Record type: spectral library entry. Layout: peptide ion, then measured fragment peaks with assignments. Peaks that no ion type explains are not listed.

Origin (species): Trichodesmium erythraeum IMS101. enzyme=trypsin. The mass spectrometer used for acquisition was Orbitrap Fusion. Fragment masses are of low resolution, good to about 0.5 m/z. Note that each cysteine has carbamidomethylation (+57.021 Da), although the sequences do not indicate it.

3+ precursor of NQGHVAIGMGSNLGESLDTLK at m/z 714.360
147.1[10] [y1]
226.0[7] [b2-NH3]
260.2[10] [y2]
361.3[11] [y3]
389.2[6] [b8^2]
409.2[7] [a4]
437.1[17] [b4]
476.2[17] [y4]
519.2[8] [b5-NH3]
536.2[21] [b5]
589.3[11] [y5]
590.2[12] [b6-NH3]
607.3[30] [b6]
608.3[11] [b6 M+1]
676.4[25] [y6]
703.3[9] [b7-NH3]
720.3[35] [b7]
721.3[11] [b7 M+1]
760.3[9] [b8-NH3]
777.3[40] [b8]
778.3[17] [b8 M+1]
787.3[7] [y7-H2O]
805.4[13] [y7]
845.4[7] [y8-NH3]
862.3[100] [y8]
863.4[39] [y8 M+1]
908.4[16] [b9]
909.4[6] [b9 M+1]
965.4[8] [b10]
975.5[14] [y9]
976.4[6] [y9 M+1]
1034.4[10] [b11-H2O]
1089.5[10] [y10]
1166.4[9] [b12]
1216.5[7] [y12-NH3]
1233.5[6] [y12]
ID confidence: 99%

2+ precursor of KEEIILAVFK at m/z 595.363
147.1[100] [y1]
240.1[43] [b2-H2O]
258.1[43] [b2]
294.2[85] [y2]
369.1[34] [b3-H2O]
393.2[36] [y3]
399.2[23] [b7^2]
464.3[31] [y4]
472.2[25] [a4]
585.3[29] [a5]
690.4[32] [y6]
726.3[27] [b6]
780.4[24] [b7-NH3]
797.4[92] [b7]
798.4[28] [b7 M+1]
896.5[34] [b8]
932.5[40] [y8]
1061.6[30] [y9]
ID confidence: 99%